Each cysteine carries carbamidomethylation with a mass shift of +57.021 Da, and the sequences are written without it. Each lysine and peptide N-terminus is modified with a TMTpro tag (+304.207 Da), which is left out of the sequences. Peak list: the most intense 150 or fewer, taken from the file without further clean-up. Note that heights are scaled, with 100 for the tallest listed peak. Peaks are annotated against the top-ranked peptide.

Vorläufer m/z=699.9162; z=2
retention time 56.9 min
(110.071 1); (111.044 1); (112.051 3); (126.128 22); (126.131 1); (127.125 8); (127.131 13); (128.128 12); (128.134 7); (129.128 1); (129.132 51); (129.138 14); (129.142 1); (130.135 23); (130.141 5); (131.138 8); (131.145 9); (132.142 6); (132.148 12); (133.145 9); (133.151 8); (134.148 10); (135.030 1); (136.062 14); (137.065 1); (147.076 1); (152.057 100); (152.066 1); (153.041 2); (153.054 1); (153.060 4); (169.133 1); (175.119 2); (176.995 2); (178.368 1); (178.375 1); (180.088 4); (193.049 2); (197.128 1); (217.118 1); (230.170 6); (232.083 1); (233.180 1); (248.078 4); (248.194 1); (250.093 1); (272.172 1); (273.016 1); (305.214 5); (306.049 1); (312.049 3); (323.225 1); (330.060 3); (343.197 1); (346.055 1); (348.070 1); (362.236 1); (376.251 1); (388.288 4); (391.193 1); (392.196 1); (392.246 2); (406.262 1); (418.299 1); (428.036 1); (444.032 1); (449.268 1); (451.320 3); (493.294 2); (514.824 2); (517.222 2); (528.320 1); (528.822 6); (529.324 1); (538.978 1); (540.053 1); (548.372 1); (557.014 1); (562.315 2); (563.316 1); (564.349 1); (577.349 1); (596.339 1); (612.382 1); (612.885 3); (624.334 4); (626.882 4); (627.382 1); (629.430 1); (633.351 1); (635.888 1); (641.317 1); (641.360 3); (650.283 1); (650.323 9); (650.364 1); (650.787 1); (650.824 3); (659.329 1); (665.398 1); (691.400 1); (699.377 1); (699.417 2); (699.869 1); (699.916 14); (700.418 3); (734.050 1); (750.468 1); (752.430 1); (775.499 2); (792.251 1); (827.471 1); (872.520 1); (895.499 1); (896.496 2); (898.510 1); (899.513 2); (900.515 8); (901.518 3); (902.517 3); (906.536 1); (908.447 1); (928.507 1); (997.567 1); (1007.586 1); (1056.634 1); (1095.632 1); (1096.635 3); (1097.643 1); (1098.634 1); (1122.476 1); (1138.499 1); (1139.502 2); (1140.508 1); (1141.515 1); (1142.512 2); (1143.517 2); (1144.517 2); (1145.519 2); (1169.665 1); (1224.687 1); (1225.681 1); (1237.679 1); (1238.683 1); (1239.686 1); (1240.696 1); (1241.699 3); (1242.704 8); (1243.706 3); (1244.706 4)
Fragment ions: 126.128 (reporter); 126.131 (reporter); 127.125 (reporter); 127.131 (reporter); 128.128 (reporter); 128.134 (reporter); 129.128 (reporter); 129.132 (reporter); 129.138 (reporter); 129.142 (reporter); 130.135 (reporter); 130.141 (reporter); 131.138 (reporter); 131.145 (reporter); 132.142 (reporter); 132.148 (reporter); 133.145 (reporter); 133.151 (reporter); 134.148 (reporter); 147.076 (y1); 305.214 (whole tag); 343.197 (y3); 392.246 (b1); 493.294 (b2); 528.822 (b4++); 529.324 (b4++ isotope); 577.349 (b5++); 596.339 (a3); 624.334 (b3); 626.882 (b6++); 627.382 (b6++ isotope); 691.400 (parent-NH3++); 699.916 (parent++); 700.418 (parent++ isotope); 775.499 (y4); 906.536 (y5); 1007.586 (y6); 1056.634 (b4)
Likeliest peptide: STMKPVQ, more likely than not
Neutral mass: 1397.818 Da

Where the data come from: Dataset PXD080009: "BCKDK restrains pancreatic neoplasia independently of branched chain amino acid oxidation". The sample was prepared from Mus musculus. Sample conditions: material: pancreas tissue; extract: phosphopeptide enrichment (Fe-NTA). The enzyme used for digestion was trypsin. Fragment spectra were generated by HCD and measured on Orbitrap Fusion Lumos.